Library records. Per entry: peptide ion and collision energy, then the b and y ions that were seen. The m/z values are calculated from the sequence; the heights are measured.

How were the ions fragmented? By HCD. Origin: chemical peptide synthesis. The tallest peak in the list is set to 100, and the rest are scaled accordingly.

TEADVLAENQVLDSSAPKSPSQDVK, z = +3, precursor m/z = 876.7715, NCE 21
147.113 <1> = y1
231.098 <24> = b2
246.181 <5> = y2
302.135 <10> = b3
417.162 <19> = b4
493.269 <3> = y9++
516.230 <31> = b5
528.788 <2> = y10++
572.304 <1> = y11++
615.820 <2> = y12++
629.314 <22> = b6
673.333 <6> = y13++
673.352 <6> = y6
700.351 <10> = b7
729.875 <4> = y14++
760.384 <1> = y7
779.410 <6> = y15++
829.394 <5> = b8
843.439 <6> = y16++
900.460 <26> = y17++
943.437 <1> = b9
964.982 <49> = y18++
985.531 <3> = y9
1000.500 <100> = y19++
1057.042 <87> = y20++
1071.495 <1> = b10
1106.576 <15> = y21++
1164.090 <13> = y22++
1170.564 <1> = b11
1192.067 <1> = b23++
1199.608 <21> = y23++
1230.632 <1> = y12
1345.659 <1> = y13
1643.776 <1> = b16

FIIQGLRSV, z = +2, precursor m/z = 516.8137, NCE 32
118.086 <1> = y1
205.118 <2> = y2
261.160 <38> = b2
330.195 <2> = y6++
361.219 <4> = y3
374.244 <3> = b3
386.737 <5> = y7++
474.303 <4> = y4
502.302 <1> = b4
531.325 <54> = y5
559.324 <1> = b5
659.383 <62> = y6
772.468 <100> = y7
828.509 <1> = b7
885.552 <6> = y8

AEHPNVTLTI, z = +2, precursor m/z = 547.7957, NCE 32
132.102 <50> = y1
201.087 <3> = b2
233.150 <100> = y2
324.659 <1> = b6++
338.146 <49> = b3
346.234 <2> = y3
375.182 <11> = b7++
431.725 <2> = b8++
435.199 <2> = b4
482.248 <8> = b9++
549.242 <15> = b5
648.310 <44> = b6
749.358 <56> = b7
862.442 <57> = b8
963.489 <14> = b9

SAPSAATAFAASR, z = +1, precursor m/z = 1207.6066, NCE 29
175.119 <100> = y1
256.129 <11> = b3
262.151 <10> = y2
333.188 <19> = y3
404.225 <21> = y4
414.198 <8> = b5
485.235 <19> = b6
551.294 <22> = y5
586.283 <24> = b7
622.331 <39> = y6
657.320 <40> = b8
723.378 <18> = y7
794.416 <12> = y8
804.389 <37> = b9
865.453 <20> = y9
875.426 <64> = b10
946.463 <23> = b11
1033.495 <23> = b12
1049.537 <39> = y11

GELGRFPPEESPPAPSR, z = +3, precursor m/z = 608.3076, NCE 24
175.119 <1> = y1
187.071 <8> = b2
264.150 <4> = y5++
300.155 <2> = b3
312.677 <100> = y6++
356.193 <12> = y7++
359.204 <4> = y3
379.203 <7> = b7++
420.714 <1> = y8++
427.730 <5> = b8++
430.241 <2> = y4
492.251 <7> = b9++
513.278 <5> = b5
527.294 <44> = y5
533.762 <1> = y10++
556.772 <16> = b10++
582.288 <10> = y11++
600.288 <27> = b11++
624.346 <53> = y6
648.815 <9> = b12++
655.822 <2> = y12++
660.346 <11> = b6
711.378 <14> = y7
732.859 <1> = b14++
733.873 <1> = y13++
757.399 <3> = b7
762.384 <15> = y14++
781.386 <1> = b15++
818.926 <13> = y15++
840.421 <7> = y8
969.464 <2> = y9
983.495 <7> = b9
1066.516 <4> = y10
1112.537 <10> = b10
1163.569 <1> = y11
1199.569 <28> = b11

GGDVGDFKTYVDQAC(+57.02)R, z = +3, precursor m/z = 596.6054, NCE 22
115.050 <1> = b2
175.119 <1> = y1
230.077 <13> = b3
267.626 <1> = y4++
325.140 <4> = y5++
329.146 <12> = b4
335.150 <2> = y2
374.674 <3> = y6++
386.167 <3> = b5
406.187 <5> = y3
439.206 <1> = b9++
456.206 <1> = y7++
501.194 <2> = b6
520.738 <3> = b10++
534.245 <6> = y4
570.272 <3> = b11++
570.777 <4> = y9++
627.786 <2> = b12++
644.311 <9> = y10++
648.262 <1> = b7
649.272 <18> = y5
691.815 <1> = b13++
701.825 <10> = y11++
727.333 <1> = b14++
730.335 <100> = y12++
748.341 <6> = y6
776.357 <1> = b8
779.870 <13> = y13++
837.383 <4> = y14++
877.405 <2> = b9
911.404 <1> = y7
1012.452 <2> = y8
1040.468 <4> = b10
1139.537 <2> = b11
1140.547 <1> = y9
1254.564 <1> = b12

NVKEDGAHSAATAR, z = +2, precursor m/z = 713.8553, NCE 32
175.119 <16> = y1
214.119 <7> = b2
471.256 <4> = b4
489.278 <4> = y5
576.310 <10> = y6
586.283 <5> = b5
607.300 <38> = y12++
656.834 <6> = y13++
713.369 <100> = y7
784.406 <6> = y8
841.427 <25> = y9
956.454 <29> = y10
1085.497 <32> = y11
1213.592 <13> = y12

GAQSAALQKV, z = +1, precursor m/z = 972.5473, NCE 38
129.066 <40> = b2
246.181 <100> = y2
257.124 <54> = b3
344.156 <31> = b4
415.194 <73> = b5
486.231 <65> = b6
599.315 <37> = b7

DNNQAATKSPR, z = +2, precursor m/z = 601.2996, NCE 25
230.077 <24> = b2
272.172 <30> = y2
344.120 <15> = b3
359.204 <59> = y3
472.179 <31> = b4
486.765 <43> = y9++
487.299 <9> = y4
543.216 <22> = b5
543.786 <100> = y10++
588.346 <42> = y5
659.383 <64> = y6
858.479 <28> = y8
930.428 <15> = b9